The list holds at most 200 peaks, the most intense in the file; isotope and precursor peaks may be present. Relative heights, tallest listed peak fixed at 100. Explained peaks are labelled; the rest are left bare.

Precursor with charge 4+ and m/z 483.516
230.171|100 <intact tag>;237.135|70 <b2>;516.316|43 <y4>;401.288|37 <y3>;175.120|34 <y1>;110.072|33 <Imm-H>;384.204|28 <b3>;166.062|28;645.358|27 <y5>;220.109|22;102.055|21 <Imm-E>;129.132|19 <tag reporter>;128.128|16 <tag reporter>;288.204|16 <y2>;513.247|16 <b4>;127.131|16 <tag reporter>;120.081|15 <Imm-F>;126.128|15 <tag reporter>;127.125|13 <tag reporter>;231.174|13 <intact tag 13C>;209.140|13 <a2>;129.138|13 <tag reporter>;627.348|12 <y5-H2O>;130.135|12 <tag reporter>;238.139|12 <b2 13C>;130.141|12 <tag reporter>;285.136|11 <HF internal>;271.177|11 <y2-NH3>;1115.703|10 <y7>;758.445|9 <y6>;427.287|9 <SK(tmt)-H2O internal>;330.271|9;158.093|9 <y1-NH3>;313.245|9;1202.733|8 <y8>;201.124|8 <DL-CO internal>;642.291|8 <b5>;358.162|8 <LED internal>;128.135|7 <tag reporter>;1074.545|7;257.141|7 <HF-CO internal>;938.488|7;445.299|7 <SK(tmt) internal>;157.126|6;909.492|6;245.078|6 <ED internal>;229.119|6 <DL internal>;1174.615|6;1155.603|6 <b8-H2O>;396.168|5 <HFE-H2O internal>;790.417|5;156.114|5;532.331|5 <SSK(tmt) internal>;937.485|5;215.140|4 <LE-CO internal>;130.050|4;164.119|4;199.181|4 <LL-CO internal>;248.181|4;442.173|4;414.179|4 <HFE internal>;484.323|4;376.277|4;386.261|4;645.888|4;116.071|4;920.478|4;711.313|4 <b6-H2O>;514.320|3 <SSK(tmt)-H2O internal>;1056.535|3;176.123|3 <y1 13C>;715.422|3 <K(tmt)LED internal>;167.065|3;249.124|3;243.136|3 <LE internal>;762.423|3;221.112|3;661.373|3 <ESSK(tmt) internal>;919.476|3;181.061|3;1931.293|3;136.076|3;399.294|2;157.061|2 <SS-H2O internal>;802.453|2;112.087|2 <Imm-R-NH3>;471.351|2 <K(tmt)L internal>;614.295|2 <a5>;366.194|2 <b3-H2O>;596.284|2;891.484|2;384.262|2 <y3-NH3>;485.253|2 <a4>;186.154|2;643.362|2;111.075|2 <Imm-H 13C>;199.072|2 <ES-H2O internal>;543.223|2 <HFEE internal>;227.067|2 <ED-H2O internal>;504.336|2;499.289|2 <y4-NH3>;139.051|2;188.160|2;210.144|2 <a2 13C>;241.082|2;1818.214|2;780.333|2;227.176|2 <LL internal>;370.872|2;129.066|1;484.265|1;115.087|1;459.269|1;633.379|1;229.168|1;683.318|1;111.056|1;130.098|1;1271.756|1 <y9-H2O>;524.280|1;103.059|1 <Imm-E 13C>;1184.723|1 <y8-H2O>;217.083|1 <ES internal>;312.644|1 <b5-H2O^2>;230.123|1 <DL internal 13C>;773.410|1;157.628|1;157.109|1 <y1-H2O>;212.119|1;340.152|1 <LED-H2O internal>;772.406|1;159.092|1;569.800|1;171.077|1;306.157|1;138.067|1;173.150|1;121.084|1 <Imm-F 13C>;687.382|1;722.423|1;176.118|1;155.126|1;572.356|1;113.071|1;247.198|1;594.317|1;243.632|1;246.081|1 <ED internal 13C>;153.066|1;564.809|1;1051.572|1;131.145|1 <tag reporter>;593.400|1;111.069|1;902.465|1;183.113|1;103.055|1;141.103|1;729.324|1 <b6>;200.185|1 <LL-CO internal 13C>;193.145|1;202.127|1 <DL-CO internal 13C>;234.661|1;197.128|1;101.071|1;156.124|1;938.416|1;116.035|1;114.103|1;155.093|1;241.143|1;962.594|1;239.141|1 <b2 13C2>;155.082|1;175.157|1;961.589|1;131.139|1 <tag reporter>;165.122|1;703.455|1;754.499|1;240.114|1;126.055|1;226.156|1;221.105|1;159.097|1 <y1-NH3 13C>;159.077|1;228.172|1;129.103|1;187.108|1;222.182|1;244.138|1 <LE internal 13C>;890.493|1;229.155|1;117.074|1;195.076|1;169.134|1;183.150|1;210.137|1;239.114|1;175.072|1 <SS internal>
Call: VHFEESSK(tmt)LEDLLR - 99%
Mods: a TMT 6/10/11-plex tag on K8; Calculated monoisotopic mass: 1930.0363 Da; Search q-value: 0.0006; Taxon: Homo sapiens; Order not shown by the fragments: V1-H2

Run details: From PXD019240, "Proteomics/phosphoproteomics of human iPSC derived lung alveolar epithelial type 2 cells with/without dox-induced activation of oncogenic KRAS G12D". Material from Homo sapiens was analysed. Recorded for this sample: strain: iPSC line with NKX2-1 GFP and SFTPC tdTomato reporters; material: iPSC-derived alveolar epithelial type 2 cells; genotype: doxycycline-inducible KRAS G12D in AAVS1; extract: whole proteome; tmt mix: doxycycline vs vehicle. Protease: trypsin. The mass spectrometer was Q Exactive HF-X. The peak lists were processed by MaxQuant, which moves fragments of known charge to their 1+ m/z.